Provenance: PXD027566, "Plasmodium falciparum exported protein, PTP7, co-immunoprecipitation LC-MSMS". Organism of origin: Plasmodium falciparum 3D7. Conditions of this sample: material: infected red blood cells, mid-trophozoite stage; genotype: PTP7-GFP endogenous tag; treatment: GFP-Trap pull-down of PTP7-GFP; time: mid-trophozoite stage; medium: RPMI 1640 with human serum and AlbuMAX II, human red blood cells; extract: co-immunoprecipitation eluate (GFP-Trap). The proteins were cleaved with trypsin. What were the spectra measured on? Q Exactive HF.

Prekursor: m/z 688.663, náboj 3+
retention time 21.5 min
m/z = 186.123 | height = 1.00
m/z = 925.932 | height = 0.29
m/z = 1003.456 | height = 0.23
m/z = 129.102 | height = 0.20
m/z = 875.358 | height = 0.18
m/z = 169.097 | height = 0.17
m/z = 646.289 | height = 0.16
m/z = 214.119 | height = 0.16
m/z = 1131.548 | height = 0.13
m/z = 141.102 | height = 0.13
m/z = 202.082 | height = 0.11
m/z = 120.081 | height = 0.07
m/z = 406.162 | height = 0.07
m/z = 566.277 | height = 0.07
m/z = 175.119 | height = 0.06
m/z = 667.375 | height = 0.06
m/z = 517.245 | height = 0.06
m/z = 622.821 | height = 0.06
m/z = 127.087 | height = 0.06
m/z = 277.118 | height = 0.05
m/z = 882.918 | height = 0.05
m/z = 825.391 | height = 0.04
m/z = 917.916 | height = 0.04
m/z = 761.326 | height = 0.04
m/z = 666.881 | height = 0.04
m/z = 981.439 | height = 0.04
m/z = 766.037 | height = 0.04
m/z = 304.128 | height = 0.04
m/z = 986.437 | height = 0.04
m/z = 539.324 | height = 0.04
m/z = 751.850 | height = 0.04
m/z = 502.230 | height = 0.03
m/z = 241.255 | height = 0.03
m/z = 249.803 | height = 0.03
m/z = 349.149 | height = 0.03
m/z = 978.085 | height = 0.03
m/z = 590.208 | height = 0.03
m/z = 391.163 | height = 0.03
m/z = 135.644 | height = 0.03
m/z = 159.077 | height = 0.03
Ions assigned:
mz,ion
175.119,y1
517.245,y4
646.289,y5
875.358,y7
1003.456,y8
502.230,y8++
1131.548,y9
566.277,y9++
622.821,y10++
825.391,y13++
925.932,y15++
214.119,b2
986.437,y8-NH3
186.123,a2
202.082,internal SN
277.118,internal FE
349.149,internal SNF
391.163,internal NFE
406.162,internal FEE
120.081,immonium F
Possible sequences:
#1 NVSNFEEIKKNDENNNR (0.99)
Modifications: none
Calculated mass: 2062.9668 Da
Cleavages seen: 9 of 16
Protein's organism: Plasmodium falciparum
Observed mass: 2062.967 Da